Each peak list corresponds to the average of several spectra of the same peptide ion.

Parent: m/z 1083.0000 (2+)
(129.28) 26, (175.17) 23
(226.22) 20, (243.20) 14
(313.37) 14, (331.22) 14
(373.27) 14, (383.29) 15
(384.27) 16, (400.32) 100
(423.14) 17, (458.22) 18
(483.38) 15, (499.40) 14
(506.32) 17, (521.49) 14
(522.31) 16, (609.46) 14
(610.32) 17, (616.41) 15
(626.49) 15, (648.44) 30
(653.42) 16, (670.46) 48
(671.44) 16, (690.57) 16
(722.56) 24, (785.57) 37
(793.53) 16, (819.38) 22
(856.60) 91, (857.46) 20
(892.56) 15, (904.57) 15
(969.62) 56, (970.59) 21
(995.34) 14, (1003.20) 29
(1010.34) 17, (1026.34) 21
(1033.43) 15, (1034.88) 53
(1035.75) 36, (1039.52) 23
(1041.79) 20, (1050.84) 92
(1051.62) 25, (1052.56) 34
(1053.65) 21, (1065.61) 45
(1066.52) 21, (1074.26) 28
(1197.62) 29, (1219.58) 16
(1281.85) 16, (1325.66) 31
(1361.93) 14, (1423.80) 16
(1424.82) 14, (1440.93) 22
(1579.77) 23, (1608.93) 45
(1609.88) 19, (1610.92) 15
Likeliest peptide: QNFTSM(ox)DQDLIADGNVPQR (prob. 0.99)
Modifications: oxidation on M6; Chemical formula: C89H141N27O34S; Theoretical neutral mass: 2163.9855 Da
Peaks accounted for: 175.17 is y1+, 226.22 is b2-NH3+, 243.20 is b2+, 373.27 is b3-NH3+, 383.29 is y3-NH3+, 400.32 is y3+, 499.40 is y4+, 653.42 is y6-NH3+, 670.46 is y6+, 671.44 is y6+ 13C, 785.57 is y7+, 856.60 is y8+, 857.46 is y8+ 13C, 969.62 is y9+, 970.59 is y9+ 13C, 1065.61 is b9-H2O+ or y10-NH3+, 1074.26 is parent-H2O++, 1197.62 is y11+, 1325.66 is y12+, 1423.80 is y13-NH3+, 1424.82 is y13-NH3+ 13C, 1440.93 is y13+

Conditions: Sample from Zea mays. The data were collected using HCD fragmentation. Low-resolution MS/MS; allow 0.5 m/z on fragment masses.